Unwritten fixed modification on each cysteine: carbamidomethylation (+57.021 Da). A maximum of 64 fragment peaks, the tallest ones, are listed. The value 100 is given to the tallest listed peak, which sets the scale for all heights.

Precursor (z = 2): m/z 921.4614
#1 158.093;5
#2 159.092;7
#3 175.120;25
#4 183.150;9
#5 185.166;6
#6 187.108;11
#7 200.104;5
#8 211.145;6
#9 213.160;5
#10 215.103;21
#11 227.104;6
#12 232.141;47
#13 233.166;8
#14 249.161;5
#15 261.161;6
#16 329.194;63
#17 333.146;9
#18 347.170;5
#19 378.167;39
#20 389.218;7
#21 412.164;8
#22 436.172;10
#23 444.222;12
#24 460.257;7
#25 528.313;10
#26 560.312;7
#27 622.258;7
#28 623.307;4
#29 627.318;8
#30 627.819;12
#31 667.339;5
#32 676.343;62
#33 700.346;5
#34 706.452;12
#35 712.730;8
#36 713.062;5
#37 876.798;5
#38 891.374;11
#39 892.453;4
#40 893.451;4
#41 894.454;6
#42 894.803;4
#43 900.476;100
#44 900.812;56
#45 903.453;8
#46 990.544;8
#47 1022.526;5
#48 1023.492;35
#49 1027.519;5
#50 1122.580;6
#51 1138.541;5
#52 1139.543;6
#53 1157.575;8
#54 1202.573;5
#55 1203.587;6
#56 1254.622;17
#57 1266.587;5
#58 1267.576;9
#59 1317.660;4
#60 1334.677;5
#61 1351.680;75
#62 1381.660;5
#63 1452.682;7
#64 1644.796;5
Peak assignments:
  175.12 y1+
  232.14 y2+
  329.19 y3+
  444.22 y4+
  700.35 y7+
  1157.58 y11+
  1254.62 y12+
  627.82 y12++
  1351.68 y13+
  676.34 y13++
  215.10 b2+
  378.17 b3+
  158.09 y1-NH3+
  187.11 a2+
  183.15 internal-LP-CO
  200.10 internal-AQ
  211.15 internal-LP
  159.09 Imm-W
Top hit: DVYLPPGTWLAQGDPGR
Conf.: very strong
Modified residues: none; Elemental formula: C84H124N22O25; Intensity explained: 48%; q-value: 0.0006; Protein match: Uncharacterized protein (A0A8R1WJM9); Organism: Bombyx mori; Precursor neutral mass: 1840.908 Da

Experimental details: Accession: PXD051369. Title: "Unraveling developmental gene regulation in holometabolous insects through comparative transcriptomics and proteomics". The sample was sourced from Bombyx mori. Experimental condition: material: whole animal; time: pupa, day 3 post-pupation; stage: pupa. Enzymatic digestion was performed using trypsin. Spectra were acquired by HCD fragmentation; the instrument was Orbitrap Exploris 480.